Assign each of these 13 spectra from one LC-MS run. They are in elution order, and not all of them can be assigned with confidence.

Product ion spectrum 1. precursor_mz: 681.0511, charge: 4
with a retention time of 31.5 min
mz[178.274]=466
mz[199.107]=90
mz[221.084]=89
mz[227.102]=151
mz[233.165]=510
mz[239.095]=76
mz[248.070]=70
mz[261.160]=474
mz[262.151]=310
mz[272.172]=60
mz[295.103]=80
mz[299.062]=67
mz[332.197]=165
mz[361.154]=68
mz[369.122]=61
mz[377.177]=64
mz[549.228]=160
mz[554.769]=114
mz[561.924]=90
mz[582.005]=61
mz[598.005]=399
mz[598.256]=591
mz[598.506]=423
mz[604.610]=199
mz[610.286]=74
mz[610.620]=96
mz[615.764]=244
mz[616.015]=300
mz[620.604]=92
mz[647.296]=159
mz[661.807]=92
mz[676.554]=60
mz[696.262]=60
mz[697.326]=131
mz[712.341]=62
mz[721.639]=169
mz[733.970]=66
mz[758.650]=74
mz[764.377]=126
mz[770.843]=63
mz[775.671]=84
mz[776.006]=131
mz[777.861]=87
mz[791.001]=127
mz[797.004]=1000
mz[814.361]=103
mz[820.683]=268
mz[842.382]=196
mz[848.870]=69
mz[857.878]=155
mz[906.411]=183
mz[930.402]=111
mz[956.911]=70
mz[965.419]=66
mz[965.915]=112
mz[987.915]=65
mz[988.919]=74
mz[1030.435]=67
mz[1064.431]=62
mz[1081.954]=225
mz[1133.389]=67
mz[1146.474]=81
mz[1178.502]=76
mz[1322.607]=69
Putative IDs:
* SC[+57.0215]LSTIESESSM[+15.9949]AN[+0.9840]ESNIGDESTKK	moderate, 65%
* SC[+57.0215]LSTIESESSM[+15.9949]ANESN[+0.9840]IGDESTKK	very low, 25%
Localization is not certain.
Interpreted peaks, assuming the first:
248.070  b2+
361.154  b3+
661.807  y12++
697.326  y13++
764.377  y7+
770.843  y14++
814.361  y15++
848.870  y16-H2O++
857.878  y16++
956.911  y18-H2O++
965.915  y18++
1030.435  y19++
1322.607  y12+

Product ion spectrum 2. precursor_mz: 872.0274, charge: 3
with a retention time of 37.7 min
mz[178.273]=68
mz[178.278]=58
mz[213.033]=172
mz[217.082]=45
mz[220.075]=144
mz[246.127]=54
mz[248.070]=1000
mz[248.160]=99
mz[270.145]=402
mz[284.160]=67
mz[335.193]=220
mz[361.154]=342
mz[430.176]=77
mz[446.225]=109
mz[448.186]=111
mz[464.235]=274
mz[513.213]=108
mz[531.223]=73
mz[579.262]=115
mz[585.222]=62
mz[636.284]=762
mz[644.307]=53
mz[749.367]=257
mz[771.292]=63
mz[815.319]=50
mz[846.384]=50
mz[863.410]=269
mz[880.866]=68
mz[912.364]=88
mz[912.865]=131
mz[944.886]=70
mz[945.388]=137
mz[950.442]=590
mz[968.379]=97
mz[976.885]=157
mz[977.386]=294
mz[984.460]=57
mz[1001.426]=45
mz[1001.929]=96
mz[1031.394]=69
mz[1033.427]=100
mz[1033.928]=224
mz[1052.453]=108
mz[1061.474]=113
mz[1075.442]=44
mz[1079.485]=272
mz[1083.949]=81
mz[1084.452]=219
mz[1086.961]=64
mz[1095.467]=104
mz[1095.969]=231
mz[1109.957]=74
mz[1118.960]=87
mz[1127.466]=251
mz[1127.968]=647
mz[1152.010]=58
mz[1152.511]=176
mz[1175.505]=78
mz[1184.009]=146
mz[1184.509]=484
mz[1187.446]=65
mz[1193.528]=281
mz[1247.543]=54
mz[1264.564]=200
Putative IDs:
* SC[+57.0215]LSTIESESSM[+15.9949]ANESNIGDESTK, carrying a sodium ion in place of a proton (+21.982 Da) at an undetermined site	high, 90%
Interpreted peaks:
217.082  internal-ES
220.075  a2+
248.070  b2+
248.160  y2+
335.193  y3+
361.154  b3+
430.176  b4-H2O+
446.225  y4-H2O+
448.186  b4+
464.235  y4+
531.223  b5-H2O+
579.262  y5+
636.284  y6+
644.307  b6-H2O+
749.367  y7+
846.384  y8-NH3+
863.410  y8+
912.364  y17++
912.865  y17++ M+1
944.886  y18-CH4SO++
945.388  y18-CH4SO++ M+1
950.442  y9+
968.379  y18-NH3++
976.885  y18++
977.386  y18++ M+1
1001.426  y19-CH4SO++
1001.929  y19-CH4SO++ M+1
1033.427  y19++
1033.928  y19++ M+1
1061.474  y10-H2O+
1075.442  y20-NH3++
1079.485  y10+
1083.949  y20++
1095.467  y21-CH4SO++
1095.969  y21-CH4SO++ M+1
1118.960  y21-NH3++
1127.466  y21++
1127.968  y21++ M+1
1152.010  y22-CH4SO++
1184.009  y22++
1193.528  y11+
1247.543  y12-NH3+
1264.564  y12+

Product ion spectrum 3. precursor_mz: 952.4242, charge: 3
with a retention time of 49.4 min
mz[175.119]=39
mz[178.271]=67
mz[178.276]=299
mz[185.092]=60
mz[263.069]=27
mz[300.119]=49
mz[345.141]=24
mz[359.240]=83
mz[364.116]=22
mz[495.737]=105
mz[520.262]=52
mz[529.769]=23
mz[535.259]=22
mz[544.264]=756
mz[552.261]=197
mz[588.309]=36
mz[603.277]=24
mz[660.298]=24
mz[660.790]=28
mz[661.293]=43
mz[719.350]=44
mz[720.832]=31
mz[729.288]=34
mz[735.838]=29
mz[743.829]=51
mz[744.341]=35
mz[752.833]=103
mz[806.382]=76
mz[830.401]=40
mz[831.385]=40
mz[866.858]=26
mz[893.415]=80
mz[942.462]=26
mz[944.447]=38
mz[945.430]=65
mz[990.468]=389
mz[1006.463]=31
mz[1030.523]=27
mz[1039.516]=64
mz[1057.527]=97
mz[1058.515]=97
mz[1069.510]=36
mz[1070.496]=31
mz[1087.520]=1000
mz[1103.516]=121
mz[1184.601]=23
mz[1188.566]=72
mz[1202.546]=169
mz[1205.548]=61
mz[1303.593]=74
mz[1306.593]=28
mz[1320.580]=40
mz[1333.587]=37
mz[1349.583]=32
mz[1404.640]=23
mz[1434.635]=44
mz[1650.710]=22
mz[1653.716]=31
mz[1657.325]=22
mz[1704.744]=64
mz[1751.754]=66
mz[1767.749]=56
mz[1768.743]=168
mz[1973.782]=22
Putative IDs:
* TNEIRSEN[+0.9840]LM[+15.9949]DTTMDPPSSMNDALR	high, 90%
Interpreted peaks:
175.119  y1+
185.092  internal-PS
263.069  internal-M[+15.9949]D
345.141  b3+
359.240  y3+
364.116  internal-M[+15.9949]DT
495.737  y9++
535.259  y10-H2O++
544.264  y10++
588.309  y5+
603.277  b10++
660.790  b11++
661.293  b11++ M+1
719.350  y6+
752.833  b13-H2O++
806.382  y7+
830.401  b7+
893.415  y8+
945.430  b8+
990.468  y9+
1030.523  a9+
1058.515  b9+
1069.510  y10-H2O+
1070.496  y10-NH3+
1087.520  y10+
1202.546  y11+
1205.548  b10+
1320.580  b11+
1333.587  y12+
1434.635  y13+
1650.710  y15+
1653.716  b14+
1704.744  b15-CH4SO+
1768.743  b15+

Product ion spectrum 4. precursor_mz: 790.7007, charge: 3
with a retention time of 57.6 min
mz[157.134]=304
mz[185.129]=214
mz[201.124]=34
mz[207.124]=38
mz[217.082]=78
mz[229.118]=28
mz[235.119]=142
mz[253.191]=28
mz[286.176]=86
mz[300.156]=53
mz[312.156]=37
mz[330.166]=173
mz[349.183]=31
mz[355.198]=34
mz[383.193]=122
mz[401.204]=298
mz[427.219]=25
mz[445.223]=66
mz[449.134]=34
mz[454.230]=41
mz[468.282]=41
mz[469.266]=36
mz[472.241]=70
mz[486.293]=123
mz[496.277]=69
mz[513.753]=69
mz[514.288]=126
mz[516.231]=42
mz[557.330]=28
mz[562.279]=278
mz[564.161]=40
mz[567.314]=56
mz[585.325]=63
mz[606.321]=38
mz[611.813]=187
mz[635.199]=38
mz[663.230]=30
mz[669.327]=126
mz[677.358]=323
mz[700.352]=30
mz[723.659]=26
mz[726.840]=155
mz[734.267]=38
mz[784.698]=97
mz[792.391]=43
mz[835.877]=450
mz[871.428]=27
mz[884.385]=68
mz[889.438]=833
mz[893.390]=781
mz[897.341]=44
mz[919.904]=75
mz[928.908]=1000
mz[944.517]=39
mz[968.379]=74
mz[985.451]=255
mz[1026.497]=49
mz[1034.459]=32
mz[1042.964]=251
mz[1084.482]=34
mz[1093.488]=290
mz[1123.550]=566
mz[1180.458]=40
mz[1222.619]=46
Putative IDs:
* ALTDLADSMDDVPHPN[+0.9840]ASAVSSR	very high, 99%
Interpreted peaks:
157.134  a2+
185.129  b2+
201.124  internal-DL-CO
207.124  internal-PH-CO
217.082  internal-TD
229.118  internal-DL
235.119  internal-PH
286.176  b3+
300.156  internal-DLA
312.156  internal-DVP
330.166  internal-LTD
349.183  y3+
383.193  b4-H2O+
401.204  b4+
445.223  y9++
449.134  internal-DSMD
486.293  a5+
496.277  b5-H2O+
513.753  y10++
514.288  b5+
557.330  a6+
562.279  y11++
567.314  b6-H2O+
585.325  b6+
606.321  y6+
611.813  y12++
669.327  y13++
677.358  y7+
700.352  b7+
726.840  y14++
784.698  parent-H2O+++
792.391  y8+
835.877  y16++
871.428  y9-H2O+
884.385  y17-H2O++
889.438  y9+
893.390  y17++
919.904  y18-H2O++
928.908  y18++
985.451  y19++
1026.497  y10+
1034.459  y20-NH3++
1042.964  y20++
1084.482  y21-H2O++
1093.488  y21++
1123.550  y11+
1222.619  y12+

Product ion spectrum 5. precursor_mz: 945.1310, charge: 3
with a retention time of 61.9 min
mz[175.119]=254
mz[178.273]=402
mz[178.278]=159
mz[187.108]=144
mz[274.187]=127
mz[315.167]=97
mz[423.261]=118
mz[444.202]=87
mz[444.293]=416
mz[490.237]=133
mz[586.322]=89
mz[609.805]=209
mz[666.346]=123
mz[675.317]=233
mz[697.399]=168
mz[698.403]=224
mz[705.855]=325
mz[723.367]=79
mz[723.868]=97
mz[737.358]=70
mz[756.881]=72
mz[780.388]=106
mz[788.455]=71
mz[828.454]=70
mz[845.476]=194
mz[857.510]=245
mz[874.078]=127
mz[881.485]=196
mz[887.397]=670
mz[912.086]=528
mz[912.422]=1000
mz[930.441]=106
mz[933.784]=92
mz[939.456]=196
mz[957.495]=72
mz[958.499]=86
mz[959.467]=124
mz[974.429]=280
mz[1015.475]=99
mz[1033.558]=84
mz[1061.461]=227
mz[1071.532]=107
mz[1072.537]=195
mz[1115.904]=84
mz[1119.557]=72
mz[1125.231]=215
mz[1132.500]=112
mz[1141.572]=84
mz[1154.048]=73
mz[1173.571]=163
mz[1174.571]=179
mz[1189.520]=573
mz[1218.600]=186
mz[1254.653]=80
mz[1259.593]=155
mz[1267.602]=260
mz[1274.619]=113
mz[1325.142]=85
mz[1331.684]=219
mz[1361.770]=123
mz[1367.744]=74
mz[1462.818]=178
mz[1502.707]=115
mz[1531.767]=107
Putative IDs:
* K[+58.0055]ILDEREEFINNTTDEELYYIK	moderate, 75%
Interpreted peaks:
423.261  y3+
586.322  y4+
609.805  b9++
666.346  b10++
723.367  b11++
723.868  b11++ M+1
780.388  b12++
828.454  y6+
930.441  b15-NH3++
939.456  parent-NH3+++
957.495  y7+
958.499  y7+ M+1
1071.532  b8+
1173.571  y9+
1174.571  y9+ M+1
1218.600  b9+
1267.602  y20++
1274.619  y10+
1331.684  b10+
1502.707  y12+

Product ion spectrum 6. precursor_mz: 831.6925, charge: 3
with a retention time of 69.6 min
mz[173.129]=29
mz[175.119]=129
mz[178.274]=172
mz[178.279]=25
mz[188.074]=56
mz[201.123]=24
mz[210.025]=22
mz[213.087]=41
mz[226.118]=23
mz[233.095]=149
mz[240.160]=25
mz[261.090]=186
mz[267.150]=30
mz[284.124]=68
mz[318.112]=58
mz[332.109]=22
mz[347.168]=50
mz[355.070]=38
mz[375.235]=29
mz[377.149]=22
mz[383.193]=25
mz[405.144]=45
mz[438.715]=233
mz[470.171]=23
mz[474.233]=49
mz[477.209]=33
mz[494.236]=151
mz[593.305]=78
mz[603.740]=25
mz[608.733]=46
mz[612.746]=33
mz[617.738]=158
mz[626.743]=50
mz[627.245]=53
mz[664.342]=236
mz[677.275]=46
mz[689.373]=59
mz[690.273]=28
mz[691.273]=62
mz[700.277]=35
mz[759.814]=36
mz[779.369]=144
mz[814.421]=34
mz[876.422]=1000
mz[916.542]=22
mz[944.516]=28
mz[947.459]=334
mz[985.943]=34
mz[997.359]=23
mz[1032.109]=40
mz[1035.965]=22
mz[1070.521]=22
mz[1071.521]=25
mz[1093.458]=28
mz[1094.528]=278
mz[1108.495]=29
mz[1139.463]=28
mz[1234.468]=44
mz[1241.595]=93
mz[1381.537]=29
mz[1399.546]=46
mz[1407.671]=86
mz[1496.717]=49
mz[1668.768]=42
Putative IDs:
* MEGSTGFDGDAT[-18.0106]TFFAPDAVFGDR	low, 45%
* MEGSTGFDGDATT[-18.0106]FFAPDAVFGDR	low, 45%
Localization is not certain.
Interpreted peaks, assuming the first:
175.119  y1+
213.087  internal-PD
233.095  a2+
261.090  b2+
284.124  internal-APD
318.112  b3+
347.168  y3+
377.149  a4+
383.193  internal-PDAV
405.144  b4+
438.715  y8++
474.233  y9++
477.209  y4-NH3+
494.236  y4+
593.305  y5+
664.342  y6+
779.369  y7+
876.422  y8+
947.459  y9+
997.359  b10+
1035.965  y20-H2O++
1094.528  y10+
1234.468  b13-H2O+
1241.595  y11+
1381.537  b14-H2O+
1399.546  b14+
1407.671  y13-H2O+
1496.717  y14+
1668.768  y16+

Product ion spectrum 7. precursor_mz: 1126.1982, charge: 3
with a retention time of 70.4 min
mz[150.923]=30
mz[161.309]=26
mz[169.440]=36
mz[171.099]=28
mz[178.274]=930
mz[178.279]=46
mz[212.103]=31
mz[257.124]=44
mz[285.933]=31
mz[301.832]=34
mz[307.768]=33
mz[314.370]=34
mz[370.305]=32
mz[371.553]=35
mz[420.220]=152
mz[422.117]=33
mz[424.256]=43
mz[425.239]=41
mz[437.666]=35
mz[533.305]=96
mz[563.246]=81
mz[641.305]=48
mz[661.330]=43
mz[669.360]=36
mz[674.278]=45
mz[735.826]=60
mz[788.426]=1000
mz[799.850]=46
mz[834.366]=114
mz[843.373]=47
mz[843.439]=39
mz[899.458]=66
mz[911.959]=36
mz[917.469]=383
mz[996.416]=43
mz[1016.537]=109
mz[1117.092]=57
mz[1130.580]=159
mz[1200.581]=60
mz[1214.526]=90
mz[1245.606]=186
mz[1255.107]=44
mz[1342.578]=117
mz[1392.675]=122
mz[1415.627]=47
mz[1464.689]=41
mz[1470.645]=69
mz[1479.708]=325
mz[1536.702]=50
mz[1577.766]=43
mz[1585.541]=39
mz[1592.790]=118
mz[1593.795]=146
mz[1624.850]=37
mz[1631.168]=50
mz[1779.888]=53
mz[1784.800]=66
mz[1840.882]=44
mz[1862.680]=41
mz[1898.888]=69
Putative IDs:
* LPNVSSAGQ[+0.9840]DDEQQQSVISFDNVEPGTISTGR	moderate, 65%
* LPN[+0.9840]VSSAGQDDEQQQSVISFDNVEPGTISTGR	very low, 10%
* LPNVSSAGQDDEQ[+0.9840]QQSVISFDNVEPGTISTGR	very low, 10%
Localization is not certain.
Interpreted peaks, assuming the first:
212.103  internal-PN
257.124  internal-QQ
420.220  y4+
424.256  b4+
533.305  y5+
669.360  b7+
788.426  y8+
899.458  y9-H2O+
917.469  y9+
1016.537  y10+
1130.580  y11+
1214.526  b12+
1245.606  y12+
1342.578  b13+
1392.675  y13+
1470.645  b14+
1479.708  y14+
1592.790  y15+
1593.795  y15+ M+1
1784.800  b17+

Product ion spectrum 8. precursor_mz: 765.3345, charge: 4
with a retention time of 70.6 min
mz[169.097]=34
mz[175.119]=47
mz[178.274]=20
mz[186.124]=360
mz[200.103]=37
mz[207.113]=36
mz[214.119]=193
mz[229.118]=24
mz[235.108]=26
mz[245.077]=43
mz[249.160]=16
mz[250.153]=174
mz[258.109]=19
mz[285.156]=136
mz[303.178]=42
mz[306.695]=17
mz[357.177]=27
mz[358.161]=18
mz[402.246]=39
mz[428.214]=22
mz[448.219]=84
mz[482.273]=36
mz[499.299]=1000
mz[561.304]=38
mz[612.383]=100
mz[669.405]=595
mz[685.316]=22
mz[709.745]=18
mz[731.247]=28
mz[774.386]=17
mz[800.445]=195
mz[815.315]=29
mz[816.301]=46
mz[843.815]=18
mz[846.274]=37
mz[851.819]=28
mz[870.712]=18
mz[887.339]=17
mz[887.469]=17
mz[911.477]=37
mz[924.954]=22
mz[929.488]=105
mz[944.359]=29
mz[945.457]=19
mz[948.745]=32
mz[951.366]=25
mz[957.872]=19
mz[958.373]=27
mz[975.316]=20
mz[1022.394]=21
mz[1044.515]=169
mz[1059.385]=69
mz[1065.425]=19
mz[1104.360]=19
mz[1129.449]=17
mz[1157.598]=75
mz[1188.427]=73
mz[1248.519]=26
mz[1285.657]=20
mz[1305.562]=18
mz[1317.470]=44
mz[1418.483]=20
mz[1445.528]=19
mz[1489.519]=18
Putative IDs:
* NVAYIDDEDEEQEGAAQLDEMGLPVQR, carrying an aluminium ion in place of three protons (+23.958 Da) at an undetermined site	high, 90%
Interpreted peaks:
175.119  y1+
186.124  a2+
200.103  internal-AQ
207.113  internal-AY-CO
214.119  b2+
229.118  internal-ID
235.108  internal-AY
245.077  internal-ED
250.153  y4++
258.109  internal-EQ
285.156  b3+
303.178  y2+
306.695  y5++
357.177  internal-QLD
358.161  internal-LDE
402.246  y3+
428.214  internal-AQLD
448.219  b4+
482.273  y4-NH3+
499.299  y4+
561.304  b5+
612.383  y5+
669.405  y6+
800.445  y7+
815.315  b7+
911.477  y8-H2O+
929.488  y8+
944.359  b8+
1044.515  y9+
1059.385  b9+
1157.598  y10+
1188.427  b10+
1285.657  y11+
1317.470  b11+
1445.528  b12+

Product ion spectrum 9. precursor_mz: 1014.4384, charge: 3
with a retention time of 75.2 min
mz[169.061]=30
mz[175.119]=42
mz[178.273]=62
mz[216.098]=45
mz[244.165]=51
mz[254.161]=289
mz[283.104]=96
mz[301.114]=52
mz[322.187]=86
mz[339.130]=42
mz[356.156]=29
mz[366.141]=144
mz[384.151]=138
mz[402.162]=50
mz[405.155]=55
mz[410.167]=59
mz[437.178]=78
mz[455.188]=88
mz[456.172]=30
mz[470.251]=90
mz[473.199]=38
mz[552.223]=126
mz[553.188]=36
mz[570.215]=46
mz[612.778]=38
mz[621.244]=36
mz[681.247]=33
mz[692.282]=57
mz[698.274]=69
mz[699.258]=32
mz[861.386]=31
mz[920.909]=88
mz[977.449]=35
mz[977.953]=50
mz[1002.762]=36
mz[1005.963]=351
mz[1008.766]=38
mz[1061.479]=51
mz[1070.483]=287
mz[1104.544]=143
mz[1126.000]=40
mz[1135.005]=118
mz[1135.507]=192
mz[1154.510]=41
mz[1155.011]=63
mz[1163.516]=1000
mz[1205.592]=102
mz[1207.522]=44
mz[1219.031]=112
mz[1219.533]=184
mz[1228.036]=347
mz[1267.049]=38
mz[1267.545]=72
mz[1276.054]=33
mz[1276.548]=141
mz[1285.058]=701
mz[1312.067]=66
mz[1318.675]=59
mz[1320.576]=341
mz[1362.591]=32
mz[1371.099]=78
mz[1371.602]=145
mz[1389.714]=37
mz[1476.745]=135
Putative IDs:
* EGNTANEGEEGLD[-18.0106]VFSWTEEEEREFR	low, 50%
* EGNTANEGEEGLDVFS[-18.0106]WTEEEEREFR	very low, 35%
Localization is not certain.
Interpreted peaks, assuming the first:
169.061  b2-H2O+
175.119  y1+
216.098  internal-NT
283.104  b3-H2O+
301.114  b3+
322.187  y2+
384.151  b4-H2O+
402.162  b4+
455.188  b5-H2O+
456.172  b5-NH3+
473.199  b5+
570.215  b6-NH3+
612.778  y9++
698.274  b7-H2O+
699.258  b7-NH3+
920.909  y14++
977.449  y15++
977.953  y15++ M+1
1005.963  y16++
1008.766  parent-NH3+++
1061.479  y17-H2O++
1070.483  y17++
1126.000  y18-H2O++
1135.005  y18++
1135.507  y18++ M+1
1154.510  y19-H2O++
1155.011  y19-NH3++
1163.516  y19++
1207.522  y9-NH3+
1219.031  y20-H2O++
1219.533  y20-NH3++
1228.036  y20++
1276.054  y21-H2O++
1276.548  y21-NH3++
1285.058  y21++
1312.067  y22-NH3++
1320.576  y22++
1362.591  y23-NH3++
1371.099  y23++
1371.602  y23++ M+1

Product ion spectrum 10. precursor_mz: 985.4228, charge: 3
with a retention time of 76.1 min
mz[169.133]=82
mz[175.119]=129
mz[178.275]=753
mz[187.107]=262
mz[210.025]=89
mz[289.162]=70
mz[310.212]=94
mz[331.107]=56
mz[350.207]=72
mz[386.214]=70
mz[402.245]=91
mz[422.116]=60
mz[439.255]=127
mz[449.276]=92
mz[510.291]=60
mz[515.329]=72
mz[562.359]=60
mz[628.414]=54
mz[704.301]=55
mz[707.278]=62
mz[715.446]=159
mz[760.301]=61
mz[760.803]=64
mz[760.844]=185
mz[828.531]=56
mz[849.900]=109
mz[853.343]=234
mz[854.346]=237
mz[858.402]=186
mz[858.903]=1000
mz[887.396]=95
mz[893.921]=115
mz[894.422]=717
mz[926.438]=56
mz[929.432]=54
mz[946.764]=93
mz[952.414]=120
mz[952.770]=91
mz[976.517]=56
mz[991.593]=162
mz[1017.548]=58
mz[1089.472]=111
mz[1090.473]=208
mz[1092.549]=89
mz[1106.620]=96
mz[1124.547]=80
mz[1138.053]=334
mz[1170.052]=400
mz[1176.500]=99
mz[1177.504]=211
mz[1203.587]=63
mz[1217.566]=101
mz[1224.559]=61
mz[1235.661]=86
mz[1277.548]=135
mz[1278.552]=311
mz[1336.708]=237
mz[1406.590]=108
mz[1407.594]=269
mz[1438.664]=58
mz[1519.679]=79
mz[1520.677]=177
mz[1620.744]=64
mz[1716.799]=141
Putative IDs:
* C[+57.0215]C[+57.0215]TKPES[+79.9663]ERMPC[+57.0215]TEDYLSLILNR selected as M+2	high, 85%
Interpreted peaks:
175.119  y1+
289.162  y2+
402.245  y3+
422.116  b3+
515.329  y4+
628.414  y5+
715.446  y6+
828.531  y7+
991.593  y8+
1106.620  y9+
1235.661  y10+
1336.708  y11+

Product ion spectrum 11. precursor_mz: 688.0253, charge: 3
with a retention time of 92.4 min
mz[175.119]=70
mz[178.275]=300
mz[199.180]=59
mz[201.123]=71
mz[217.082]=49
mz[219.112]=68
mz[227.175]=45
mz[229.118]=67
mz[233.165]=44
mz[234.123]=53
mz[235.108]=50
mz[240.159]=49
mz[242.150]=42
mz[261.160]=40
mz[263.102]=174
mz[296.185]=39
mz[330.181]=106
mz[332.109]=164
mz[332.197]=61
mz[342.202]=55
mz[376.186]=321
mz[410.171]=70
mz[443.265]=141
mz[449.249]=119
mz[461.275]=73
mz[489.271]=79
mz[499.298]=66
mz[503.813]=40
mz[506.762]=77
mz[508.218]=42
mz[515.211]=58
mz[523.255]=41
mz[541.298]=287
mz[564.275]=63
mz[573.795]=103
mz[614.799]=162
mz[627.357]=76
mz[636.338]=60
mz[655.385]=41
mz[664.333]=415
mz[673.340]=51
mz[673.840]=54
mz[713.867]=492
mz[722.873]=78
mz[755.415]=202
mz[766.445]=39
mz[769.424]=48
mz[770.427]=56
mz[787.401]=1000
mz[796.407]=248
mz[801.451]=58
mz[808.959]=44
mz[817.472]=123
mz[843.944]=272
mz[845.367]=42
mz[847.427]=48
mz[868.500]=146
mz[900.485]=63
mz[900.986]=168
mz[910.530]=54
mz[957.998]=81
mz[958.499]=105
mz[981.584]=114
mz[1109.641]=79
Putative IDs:
* FDLLFVVTDDINEIRD[-18.0106]R	low, 50%
* FDLLFVVTDDINE[-18.0106]IRDR	very low, 30%
* FDLLFVVTDD[-18.0106]INEIRDR	very low, 5%
Localization is not certain.
Interpreted peaks, assuming the first:
175.119  y1+
199.180  internal-LL-CO
201.123  internal-VT
217.082  internal-TD
227.175  internal-LL
229.118  internal-DL
233.165  internal-LF-CO
235.108  a2+
261.160  internal-LF
263.102  b2+
332.109  internal-TDD
342.202  internal-DLL
376.186  b3+
449.249  y7++
461.275  a4+
489.271  b4+
506.762  y8++
564.275  y9++
614.799  y10++
636.338  b5+
664.333  y11++
713.867  y12++
787.401  y13++
843.944  y14++
900.485  y15++
957.998  y16++
958.499  y16++ M+1

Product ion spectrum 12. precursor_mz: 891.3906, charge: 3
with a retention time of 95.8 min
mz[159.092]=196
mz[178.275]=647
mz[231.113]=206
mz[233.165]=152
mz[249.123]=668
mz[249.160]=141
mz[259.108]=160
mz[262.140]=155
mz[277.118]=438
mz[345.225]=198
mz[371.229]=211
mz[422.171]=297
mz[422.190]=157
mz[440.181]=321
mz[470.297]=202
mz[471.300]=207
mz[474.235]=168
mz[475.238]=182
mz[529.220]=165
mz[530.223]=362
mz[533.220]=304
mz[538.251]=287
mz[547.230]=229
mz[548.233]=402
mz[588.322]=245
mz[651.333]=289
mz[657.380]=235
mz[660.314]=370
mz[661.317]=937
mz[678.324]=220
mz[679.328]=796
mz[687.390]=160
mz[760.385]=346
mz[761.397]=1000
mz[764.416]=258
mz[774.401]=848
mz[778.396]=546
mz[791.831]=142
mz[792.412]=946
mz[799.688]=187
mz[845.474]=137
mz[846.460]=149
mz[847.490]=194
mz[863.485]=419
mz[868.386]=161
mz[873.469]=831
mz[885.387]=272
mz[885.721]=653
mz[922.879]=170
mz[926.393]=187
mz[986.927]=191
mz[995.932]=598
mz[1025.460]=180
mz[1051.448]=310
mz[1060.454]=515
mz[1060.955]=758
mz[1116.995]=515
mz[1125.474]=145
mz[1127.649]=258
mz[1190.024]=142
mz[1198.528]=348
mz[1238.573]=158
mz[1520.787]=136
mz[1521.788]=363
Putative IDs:
* EFYLEGGAMVLADGGVVC[+57.0215]IDEFDK and a calcium ion in place of two protons (+37.947 Da), position not fixed by the fragments	low, 40%
Interpreted peaks:
249.123  a2+
259.108  b2-H2O+
262.140  y2+
277.118  b2+
422.171  b3-H2O+
440.181  b3+
538.251  y4+
885.387  parent-H2O+++
885.721  parent-NH3+++
926.393  y7+
1025.460  y8+
1051.448  y20-H2O++
1060.454  y20++
1060.955  y20++ M+1
1116.995  y21++
1190.024  y22-NH3++
1198.528  y22++
1238.573  y11+

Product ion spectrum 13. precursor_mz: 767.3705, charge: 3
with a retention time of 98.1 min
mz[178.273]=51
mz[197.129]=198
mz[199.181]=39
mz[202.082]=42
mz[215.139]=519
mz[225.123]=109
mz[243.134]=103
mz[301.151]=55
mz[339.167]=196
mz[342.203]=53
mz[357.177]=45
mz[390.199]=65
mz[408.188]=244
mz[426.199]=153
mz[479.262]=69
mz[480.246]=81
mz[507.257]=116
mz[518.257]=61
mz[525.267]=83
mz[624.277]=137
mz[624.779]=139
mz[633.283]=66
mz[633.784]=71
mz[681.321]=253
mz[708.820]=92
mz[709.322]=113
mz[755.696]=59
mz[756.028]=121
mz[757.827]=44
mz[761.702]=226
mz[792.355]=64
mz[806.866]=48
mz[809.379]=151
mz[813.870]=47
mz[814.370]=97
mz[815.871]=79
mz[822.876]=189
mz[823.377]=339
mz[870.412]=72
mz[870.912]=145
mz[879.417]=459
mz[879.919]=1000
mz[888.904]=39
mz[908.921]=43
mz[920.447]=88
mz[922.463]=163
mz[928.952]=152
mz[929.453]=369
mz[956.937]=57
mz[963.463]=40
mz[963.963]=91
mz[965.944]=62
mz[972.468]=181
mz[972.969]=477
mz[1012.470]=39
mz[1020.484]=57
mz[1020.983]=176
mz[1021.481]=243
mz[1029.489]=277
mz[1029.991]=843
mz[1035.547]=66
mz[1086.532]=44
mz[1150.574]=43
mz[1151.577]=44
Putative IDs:
* ELNSVIIDLDDILQYQNEK with a calcium ion in place of two protons (+37.947 Da); the site is not settled	high, 90%
Interpreted peaks:
202.082  internal-NS
215.139  a2+
225.123  b2-H2O+
243.134  b2+
301.151  internal-NSV
339.167  b3-H2O+
342.203  internal-IID
357.177  b3+
390.199  y3+
426.199  b4-H2O+
518.257  y4+
525.267  b5-H2O+
681.321  y5+
708.820  y11++
709.322  y11++ M+1
757.827  y12-NH3++
761.702  parent-NH3+++
792.355  y6-NH3+
809.379  y6+
813.870  y13-H2O++
814.370  y13-NH3++
822.876  y13++
823.377  y13++ M+1
870.412  y14-H2O++
870.912  y14-NH3++
879.417  y14++
920.447  y15-NH3++
922.463  y7+
928.952  y15++
963.463  y16-H2O++
963.963  y16-NH3++
972.468  y16++
1020.484  y17-H2O++
1020.983  y17-NH3++
1021.481  y17-NH3++ M+1
1029.489  y17++
1035.547  y8+

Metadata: Organism(s): Saccharomyces cerevisiae. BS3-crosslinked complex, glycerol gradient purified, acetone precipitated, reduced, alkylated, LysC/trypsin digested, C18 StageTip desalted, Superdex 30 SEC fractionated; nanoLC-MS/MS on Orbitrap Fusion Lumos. Sample conditions: run type: fraction series; material: purified MCM2-7 double hexamer-Sld3/Sld7 protein complex; treatment: BS3 crosslinking; dose: 5 mM BS3; extract: tryptic peptides, size exclusion enriched crosslinked peptides; fraction: SEC fraction 8. Peptides were generated by digestion with trypsin. Spectra from Orbitrap Fusion Lumos.